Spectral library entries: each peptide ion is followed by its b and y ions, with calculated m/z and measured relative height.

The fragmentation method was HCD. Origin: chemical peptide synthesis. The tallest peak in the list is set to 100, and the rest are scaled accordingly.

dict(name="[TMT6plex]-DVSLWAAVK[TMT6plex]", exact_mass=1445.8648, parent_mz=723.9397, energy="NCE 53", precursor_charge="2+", mz=[345.197,376.276,444.266,475.344,531.298,546.381,617.418,644.382,803.498,830.461,901.498], intensity=[100,21,32,6,59,6,6,21,2,6,3], ann=["b1","y1","b2","y2","b3","y3","y4","b4","y5","b5","b6"])

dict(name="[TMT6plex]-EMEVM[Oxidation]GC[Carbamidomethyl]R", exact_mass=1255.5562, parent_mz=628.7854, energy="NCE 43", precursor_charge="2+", mz=[175.119,335.150,359.213,392.171,490.253,619.296,638.275,718.364,865.400], intensity=[47,6,49,19,30,100,1,42,1], ann=["y1","y2","b1","y3","b2","b3","y5","b4","b5"])

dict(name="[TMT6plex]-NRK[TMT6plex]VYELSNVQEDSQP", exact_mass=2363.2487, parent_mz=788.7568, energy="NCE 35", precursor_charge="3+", mz=[116.071,478.824,624.877,681.419,724.935,781.956,831.491,895.520,960.041,1017.555,1061.071,1125.100], intensity=[48,3,14,9,16,100,51,47,25,55,16,13], ann=["y1","b4++","b6++","b7++","b8++","b9++","b10++","b11++","b12++","b13++","b14++","b15++"])

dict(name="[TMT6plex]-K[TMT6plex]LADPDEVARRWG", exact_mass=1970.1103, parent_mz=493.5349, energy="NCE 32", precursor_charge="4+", mz=[294.218,350.760,372.717,386.278,418.220,437.238,443.792,492.318,543.278,549.832,570.674,614.353,636.310,663.887,692.852], intensity=[4,3,15,4,2,48,100,2,81,40,1,14,1,1,2], ann=["b1++","b2++","y6++","b3++","y3","y7++","b4++","b5++","y9++","b6++","b11+++","b7++","y11++","b8++","y12++"])

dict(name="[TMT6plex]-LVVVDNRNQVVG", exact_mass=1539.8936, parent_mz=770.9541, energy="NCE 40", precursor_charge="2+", mz=[175.108,343.254,402.235,442.323,513.319,541.391,570.340,634.370,640.460,672.379,683.904,733.438,755.486,786.422,869.529,901.449,1000.517,1099.585,1139.673,1198.654], intensity=[4,96,1,70,6,52,6,15,26,5,6,3,41,100,7,6,9,16,1,15], ann=["y2","b1","y4","b2","b7++","b3","b8++","b9++","b4","y6","b10++","b11++","b5","y7","b6","y8","y9","y10","b8","y11"])

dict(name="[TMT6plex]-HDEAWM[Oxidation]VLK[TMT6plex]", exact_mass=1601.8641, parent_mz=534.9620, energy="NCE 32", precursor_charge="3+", mz=[241.632,245.184,306.153,341.672,367.229,368.235,376.276,434.711,461.275,482.256,489.360,508.229,557.763,588.428,611.299,682.336,735.464,868.415,1015.451,1114.519], intensity=[1,1,11,16,4,6,62,43,2,9,100,76,4,71,18,70,18,26,8,1], ann=["b2++","y2++","b3++","b4++","b1","y4++","y1","b5++","y5++","b2","y2","b6++","b7++","y3","b3","b4","y4","b5","b6","b7"])

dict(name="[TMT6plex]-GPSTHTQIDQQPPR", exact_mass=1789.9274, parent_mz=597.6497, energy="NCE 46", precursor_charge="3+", mz=[175.119,272.172,287.192,355.195,369.224,405.719,469.748,471.276,497.283,572.324,625.342,709.383,740.369,853.453,981.511,1082.559], intensity=[59,14,32,12,42,16,8,43,7,100,48,8,31,16,11,9], ann=["y1","y2","b1","b5++","y3","b6++","b7++","b3","y4","b4","y5","b5","y6","y7","y8","y9"])

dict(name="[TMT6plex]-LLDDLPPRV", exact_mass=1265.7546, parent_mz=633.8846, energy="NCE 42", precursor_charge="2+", mz=[274.187,343.254,371.240,456.338,468.293,571.365,575.345,581.377,686.392,696.404,799.476,811.431,924.515], intensity=[3,30,7,10,27,26,2,77,100,10,21,3,5], ann=["y2","b1","y3","b2","y4","b3","b8++","y5","b4","y6","b5","y7","y8"])

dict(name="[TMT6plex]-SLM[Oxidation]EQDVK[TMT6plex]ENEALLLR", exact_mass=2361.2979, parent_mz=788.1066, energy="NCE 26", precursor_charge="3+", mz=[175.119,317.202,401.287,430.286,577.322,585.408,657.901,703.392,706.364,707.435,764.948,767.913,828.494,828.978,889.456,893.499,924.974,949.450,957.536,967.017,981.516,1023.559,1038.058,1094.600], intensity=[25,6,3,5,3,10,8,8,6,100,5,13,8,14,16,9,9,36,5,6,19,3,15,18], ann=["y1","b1","y3","b2","b3","y5","y9++","b8++","b4","y10++","y11++","b9++","y7","y12++","b11++","y13++","b12++","b6","y8","y14++","b13++","y15++","b14++","b15++"])

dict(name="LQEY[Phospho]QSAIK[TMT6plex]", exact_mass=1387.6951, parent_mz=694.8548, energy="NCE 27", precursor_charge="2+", mz=[242.150,371.193,376.276,489.360,560.397,574.284,614.222,638.313,647.429,742.281,775.488,829.313,900.350,1013.434,1018.517,1147.560], intensity=[42,21,100,48,39,27,20,16,57,14,33,5,12,10,29,29], ann=["b2","b3","y1","y2","y3","y7++","b4","y8++","y4","b5","y5","b6","b7","b8","y6","y7"])

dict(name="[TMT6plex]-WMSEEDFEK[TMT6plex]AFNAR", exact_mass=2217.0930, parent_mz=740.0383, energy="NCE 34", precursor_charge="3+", mz=[175.119,416.250,468.285,547.290,606.340,663.854,728.375,763.365,820.905,856.424,901.933,1007.434,1022.498], intensity=[23,23,23,8,100,8,8,8,8,8,15,23,8], ann=["y1","b1","y6++","b2","y8++","y9++","y10++","b4","b9++","b10++","y13++","b6","b13++"])

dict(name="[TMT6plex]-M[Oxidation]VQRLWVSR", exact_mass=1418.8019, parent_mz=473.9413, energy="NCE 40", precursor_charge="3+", mz=[175.119,262.151,274.153,361.219,377.206,380.720,408.746,437.263,472.775,476.274,522.309,547.299,579.836,604.333,660.383], intensity=[98,33,2,60,14,6,6,5,11,10,43,100,3,3,68], ann=["y1","y2","y4++","y3","b1","b4++","y6++","b5++","y7++","b2","y8++","y4","b7++","b3","y5"])